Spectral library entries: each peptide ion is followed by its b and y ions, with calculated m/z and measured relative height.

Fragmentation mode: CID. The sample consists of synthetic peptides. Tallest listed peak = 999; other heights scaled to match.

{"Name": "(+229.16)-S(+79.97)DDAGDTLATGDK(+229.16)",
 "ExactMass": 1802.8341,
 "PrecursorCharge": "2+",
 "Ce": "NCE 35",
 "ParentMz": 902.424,
 "mz": [376.276, 397.169, 491.303, 512.195, 548.324, 589.317, 627.222, 649.372, 698.260, 720.409, 755.281, 833.493, 870.308, 934.541, 971.356, 1049.568, 1084.440, 1106.589, 1155.477, 1177.626, 1292.653, 1313.546, 1407.680, 1428.573],
 "rel": [370, 20, 20, 80, 70, 20, 220, 190, 90, 140, 40, 60, 999, 420, 10, 40, 20, 100, 90, 310, 110, 20, 30, 160],
 "ion": ["y1", "b1", "y2", "b2", "y3", "y10^2", "b3", "y4", "b4", "y5", "b5", "y6", "b6", "y7", "b7", "y8", "b8", "y9", "b9", "y10", "y11", "b11", "y12", "b12"]}

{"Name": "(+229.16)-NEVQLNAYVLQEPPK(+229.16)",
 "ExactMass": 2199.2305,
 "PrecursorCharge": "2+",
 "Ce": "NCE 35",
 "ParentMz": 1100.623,
 "mz": [344.213, 376.276, 473.328, 570.381, 572.324, 699.424, 700.383, 813.467, 814.964, 827.482, 927.510, 929.020, 940.567, 998.547, 1039.635, 1161.610, 1202.698, 1260.679, 1273.735, 1373.763, 1387.778, 1500.862, 1501.821, 1628.921, 1630.864, 1727.917, 1857.032],
 "rel": [20, 370, 260, 999, 150, 90, 230, 190, 20, 90, 200, 20, 280, 300, 110, 310, 150, 500, 80, 250, 170, 90, 290, 80, 899, 60, 10],
 "ion": ["b1", "y1", "y2", "y3", "b3", "y4", "b4", "b5", "y12^2", "y5", "b6", "y14^2", "y6", "b7", "y7", "b8", "y8", "b9", "y9", "b10", "y10", "y11", "b11", "y12", "b12", "b13", "y14"]}

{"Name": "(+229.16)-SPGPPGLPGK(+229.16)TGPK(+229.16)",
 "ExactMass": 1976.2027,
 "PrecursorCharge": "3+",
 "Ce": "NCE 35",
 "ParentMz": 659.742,
 "mz": [316.202, 317.202, 376.276, 471.276, 473.328, 494.831, 523.342, 530.350, 571.869, 628.411, 631.398, 665.382, 673.913, 705.448, 722.403, 724.437, 752.948, 753.974, 782.485, 831.011, 835.488, 988.656, 1045.677, 1142.730, 1409.888, 1504.889],
 "rel": [10, 180, 50, 70, 30, 20, 20, 120, 589, 50, 100, 10, 80, 70, 40, 70, 100, 230, 110, 999, 110, 10, 20, 70, 10, 20],
 "ion": ["y4^2", "b1", "y1", "b3", "y2", "y5^2", "y6^2", "y3", "y7^2", "y8^2", "y4", "b5", "b10^2", "y10^2", "b6", "b11^2", "b12^2", "y11^2", "y12^2", "y13^2", "b7", "y5", "y6", "y7", "y10", "b12"]}

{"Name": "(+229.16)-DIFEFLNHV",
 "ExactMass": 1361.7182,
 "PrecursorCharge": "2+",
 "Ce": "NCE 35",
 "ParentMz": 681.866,
 "mz": [255.145, 345.197, 369.188, 458.281, 482.272, 605.350, 623.327, 629.341, 734.392, 758.383, 881.461, 905.452, 994.545, 1018.536, 1108.588],
 "rel": [170, 70, 100, 60, 40, 80, 909, 160, 420, 20, 430, 30, 519, 30, 999],
 "ion": ["y2", "b1", "y3", "b2", "y4", "b3", "b8^2", "y5", "b4", "y6", "b5", "y7", "b6", "y8", "b7"]}

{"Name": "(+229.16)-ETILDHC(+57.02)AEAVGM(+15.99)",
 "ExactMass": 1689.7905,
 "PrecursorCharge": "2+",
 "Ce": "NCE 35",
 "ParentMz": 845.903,
 "mz": [359.213, 393.180, 469.761, 549.776, 573.345, 585.295, 593.260, 649.816, 685.335, 686.429, 734.869, 753.291, 763.380, 801.456, 890.349, 938.514, 1005.376, 1098.545, 1169.582, 1298.625, 1332.592, 1369.662, 1468.730],
 "rel": [10, 10, 20, 80, 20, 80, 10, 360, 999, 210, 589, 20, 280, 110, 30, 60, 10, 20, 30, 40, 10, 30, 10],
 "ion": ["b1", "y4", "b6^2", "b7^2", "b3", "b8^2", "y6", "b9^2", "b10^2", "b4", "b11^2", "y7", "b12^2", "b5", "y8", "b6", "y9", "b7", "b8", "b9", "y12", "b10", "b11"]}

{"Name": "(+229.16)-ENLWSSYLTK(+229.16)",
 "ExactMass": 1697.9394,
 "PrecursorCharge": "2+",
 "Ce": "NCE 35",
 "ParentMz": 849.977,
 "mz": [359.213, 376.276, 473.256, 477.323, 557.311, 586.340, 590.407, 670.874, 753.471, 772.419, 840.503, 859.451, 927.535, 946.483, 1109.547, 1113.614, 1222.631, 1226.698, 1323.678, 1340.741],
 "rel": [260, 400, 490, 420, 20, 719, 400, 20, 310, 769, 450, 200, 999, 200, 290, 729, 340, 180, 280, 360],
 "ion": ["b1", "y1", "b2", "y2", "y7^2", "b3", "y3", "y9^2", "y4", "b4", "y5", "b5", "y6", "b6", "b7", "y7", "b8", "y8", "b9", "y9"]}

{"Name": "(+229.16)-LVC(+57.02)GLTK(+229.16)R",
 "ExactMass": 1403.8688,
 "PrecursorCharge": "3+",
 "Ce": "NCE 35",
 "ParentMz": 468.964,
 "mz": [175.119, 343.254, 402.269, 442.323, 532.377, 602.353, 615.886, 659.375, 772.459],
 "rel": [250, 250, 125, 250, 624, 250, 999, 624, 125],
 "ion": ["y1", "b1", "y5^2", "b2", "y2", "b3", "b7^2", "b4", "b5"]}

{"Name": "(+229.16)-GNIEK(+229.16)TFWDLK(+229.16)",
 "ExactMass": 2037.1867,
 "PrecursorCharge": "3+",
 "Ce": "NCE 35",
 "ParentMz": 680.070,
 "mz": [287.192, 376.276, 401.235, 489.360, 500.813, 514.319, 551.337, 604.387, 624.871, 643.361, 698.424, 717.911, 762.945, 775.424, 790.466, 819.487, 831.966, 876.508, 937.534, 1038.582, 1395.840, 1549.842],
 "rel": [10, 70, 30, 470, 80, 30, 130, 110, 200, 110, 130, 60, 30, 999, 140, 50, 80, 40, 60, 40, 20, 10],
 "ion": ["b1", "y1", "b2", "y2", "b5^2", "b3", "b6^2", "y3", "b7^2", "b4", "y7^2", "b8^2", "y8^2", "b9^2", "y4", "y9^2", "b10^2", "y10^2", "y5", "y6", "y7", "b9"]}

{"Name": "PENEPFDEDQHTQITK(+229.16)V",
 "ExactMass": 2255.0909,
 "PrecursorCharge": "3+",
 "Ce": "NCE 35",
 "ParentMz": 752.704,
 "mz": [227.103, 341.146, 459.795, 470.188, 475.344, 528.324, 567.241, 576.392, 592.353, 649.867, 669.765, 689.476, 714.309, 720.289, 771.902, 784.318, 817.534, 829.336, 840.860, 845.436, 891.384, 893.962, 918.582, 958.379, 1015.505, 1055.641, 1073.406, 1080.026, 1183.700, 1201.464],
 "rel": [20, 50, 30, 120, 30, 40, 20, 170, 100, 120, 50, 170, 290, 420, 70, 40, 70, 70, 40, 40, 30, 999, 90, 60, 310, 20, 110, 70, 20, 10],
 "ion": ["b2", "b3", "y6^2", "b4", "y2", "y7^2", "b5", "y3", "y8^2", "y9^2", "b11^2", "y4", "b6", "b12^2", "y11^2", "b13^2", "y5", "b7", "b14^2", "y12^2", "b15^2", "y13^2", "y6", "b8", "y15^2", "y7", "b9", "y16^2", "y8", "b10"]}

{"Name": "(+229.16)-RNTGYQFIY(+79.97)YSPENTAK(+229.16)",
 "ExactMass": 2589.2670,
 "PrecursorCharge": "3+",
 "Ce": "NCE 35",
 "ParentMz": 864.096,
 "mz": [301.185, 329.695, 376.276, 386.271, 411.227, 444.753, 447.313, 475.256, 488.269, 500.314, 548.361, 548.790, 569.801, 601.362, 605.333, 658.383, 662.403, 691.316, 726.847, 747.858, 791.446, 808.379, 821.447, 851.895, 888.499, 900.421, 949.505, 964.943, 966.953, 975.531, 1021.964, 1045.987, 1072.488, 1096.574, 1103.009, 1138.594, 1209.658, 1381.624, 1452.687, 1494.708, 1615.751, 1641.776, 1702.783],
 "rel": [10, 10, 170, 30, 30, 130, 160, 260, 60, 10, 320, 270, 10, 30, 559, 40, 220, 10, 639, 10, 90, 500, 110, 360, 999, 30, 80, 170, 20, 340, 150, 30, 70, 50, 20, 140, 120, 120, 10, 20, 10, 30, 20],
 "ion": ["b3^2", "b4^2", "y1", "b1", "b5^2", "y6^2", "y2", "b6^2", "y7^2", "b2", "y3", "b7^2", "y8^2", "b3", "b8^2", "b4", "y4", "y9^2", "b9^2", "y10^2", "y5", "b10^2", "b5", "b11^2", "y6", "b12^2", "b6", "b13^2", "y13^2", "y7", "b14^2", "y15^2", "b15^2", "b7", "y16^2", "y8", "b8", "y9", "b9", "y10", "b10", "y11", "b11"]}

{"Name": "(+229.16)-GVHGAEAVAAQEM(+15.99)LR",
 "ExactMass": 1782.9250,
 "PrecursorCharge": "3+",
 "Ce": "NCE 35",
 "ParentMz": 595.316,
 "mz": [175.119, 262.163, 288.203, 290.674, 326.192, 346.673, 382.192, 386.260, 390.714, 417.711, 426.232, 435.238, 467.245, 475.766, 502.763, 511.285, 523.319, 546.804, 564.281, 580.340, 602.803, 610.833, 651.378, 675.354, 692.340, 748.872, 749.378, 763.377, 780.420, 805.414, 834.414, 851.457, 933.482, 950.526, 1004.519, 1021.563, 1092.600, 1133.562],
 "rel": [10, 40, 40, 70, 100, 20, 30, 30, 370, 30, 999, 80, 30, 639, 20, 759, 80, 260, 180, 60, 10, 240, 20, 250, 280, 110, 110, 500, 20, 220, 549, 40, 120, 30, 50, 20, 10, 20],
 "ion": ["y1", "b3^2", "y2", "b4^2", "b5^2", "y5^2", "y6^2", "b2", "b6^2", "y7^2", "b7^2", "y3", "y8^2", "b8^2", "y9^2", "b9^2", "b3", "b10^2", "y4", "b4", "y11^2", "b11^2", "b5", "b12^2", "y5", "b13^2", "y14^2", "y6", "b6", "b14^2", "y7", "b7", "y8", "b8", "y9", "b9", "b10", "y10"]}

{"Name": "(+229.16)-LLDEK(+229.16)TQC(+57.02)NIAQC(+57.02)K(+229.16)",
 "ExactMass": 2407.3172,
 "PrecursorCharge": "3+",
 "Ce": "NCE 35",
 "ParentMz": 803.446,
 "mz": [343.254, 376.276, 456.338, 529.337, 536.306, 571.365, 579.860, 643.890, 664.365, 700.408, 723.905, 735.402, 780.926, 837.468, 848.486, 854.966, 872.987, 919.487, 937.016, 962.529, 977.000, 1017.032, 1033.542, 1057.666, 1122.560, 1158.714, 1250.618, 1286.772, 1351.666, 1446.803, 1560.846, 1673.930, 1744.967],
 "rel": [110, 90, 80, 110, 240, 669, 60, 120, 250, 120, 140, 629, 799, 549, 120, 260, 380, 999, 240, 120, 210, 40, 330, 30, 120, 20, 40, 30, 50, 10, 10, 10, 10],
 "ion": ["b1", "y1", "b2", "b5^2", "y2", "b3", "b6^2", "b7^2", "y3", "b4", "b8^2", "y4", "b9^2", "b10^2", "y5", "y10^2", "b11^2", "y11^2", "b12^2", "y6", "y12^2", "b13^2", "y13^2", "b5", "y7", "b6", "y8", "b7", "y9", "b8", "b9", "b10", "b11"]}

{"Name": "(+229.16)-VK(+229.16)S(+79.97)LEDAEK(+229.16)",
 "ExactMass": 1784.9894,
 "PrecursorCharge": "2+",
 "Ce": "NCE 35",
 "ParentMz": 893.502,
 "mz": [329.239, 376.276, 505.318, 548.314, 550.757, 576.355, 605.828, 641.346, 686.497, 691.382, 705.868, 729.386, 820.425, 853.495, 933.509, 1095.622, 1100.507, 1210.648, 1281.686, 1410.728, 1457.765],
 "rel": [30, 440, 70, 20, 10, 999, 40, 100, 260, 180, 709, 80, 100, 989, 170, 120, 70, 589, 30, 120, 20],
 "ion": ["b1", "y1", "y2", "b5^2", "y7^2", "y3", "b6^2", "b7^2", "b2", "y4", "b8^2", "y8^2", "y5", "b3", "y6", "b5", "y7", "b6", "b7", "b8", "y8"]}